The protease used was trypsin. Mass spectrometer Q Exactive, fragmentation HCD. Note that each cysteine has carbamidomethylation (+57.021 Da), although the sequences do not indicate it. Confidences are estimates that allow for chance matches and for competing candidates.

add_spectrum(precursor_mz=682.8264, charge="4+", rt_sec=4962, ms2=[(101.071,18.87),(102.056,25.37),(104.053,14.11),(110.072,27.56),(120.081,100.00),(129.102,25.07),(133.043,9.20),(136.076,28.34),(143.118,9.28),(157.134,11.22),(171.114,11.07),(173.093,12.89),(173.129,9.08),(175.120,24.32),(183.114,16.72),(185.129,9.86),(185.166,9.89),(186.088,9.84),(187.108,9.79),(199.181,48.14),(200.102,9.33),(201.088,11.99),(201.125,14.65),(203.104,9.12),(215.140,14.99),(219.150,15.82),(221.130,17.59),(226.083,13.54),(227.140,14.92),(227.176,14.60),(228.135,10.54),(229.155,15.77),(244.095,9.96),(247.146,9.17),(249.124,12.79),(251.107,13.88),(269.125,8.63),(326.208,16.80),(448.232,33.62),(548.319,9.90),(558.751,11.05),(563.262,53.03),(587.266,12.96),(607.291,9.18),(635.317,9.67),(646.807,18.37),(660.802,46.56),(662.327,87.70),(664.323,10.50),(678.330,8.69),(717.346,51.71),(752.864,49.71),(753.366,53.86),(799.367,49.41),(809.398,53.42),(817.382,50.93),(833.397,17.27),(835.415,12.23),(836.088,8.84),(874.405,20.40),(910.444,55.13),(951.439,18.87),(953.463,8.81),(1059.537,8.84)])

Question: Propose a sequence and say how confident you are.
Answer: RCTMLHPGYGFLAENATFVDICR - 0.99

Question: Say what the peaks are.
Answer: y1 +R (175.12); y3 +IC (448.23); y4 +D (563.26); y5 +V (662.33); y6 +F (809.40); y7 +T (910.44); b6 (799.37); b9++ +PGY (558.75); b10++ +G (587.27); b11++ +F (660.80); b12++ +L (717.35); b13++ +A (752.86); b14++ +E (817.38); b15++ +N (874.41); b17-H2O++ (951.44); p-H2O++++ (678.33); LA-CO internal (157.13); AT internal (173.09); LA internal (185.13); NA internal (186.09); AE internal (201.09); FV-CO internal (219.15); TF-CO internal (221.13); EN-H2O internal (226.08); EN internal (244.10); FV internal (247.15); TF internal (249.12); PGYGFL internal (635.32); immonium E (102.06); immonium M (104.05); immonium H (110.07); immonium F (120.08); immonium C(cam) (133.04); immonium Y (136.08); b13++ 13C (753.37)

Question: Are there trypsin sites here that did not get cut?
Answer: Uncut after R1; total 1.

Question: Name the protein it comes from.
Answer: Biotin carboxylase (AXG93_669s1170, A0A176W9Z8), residues 171 to 193.

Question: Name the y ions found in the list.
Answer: y1, y3, y4, y5, y6 and y7.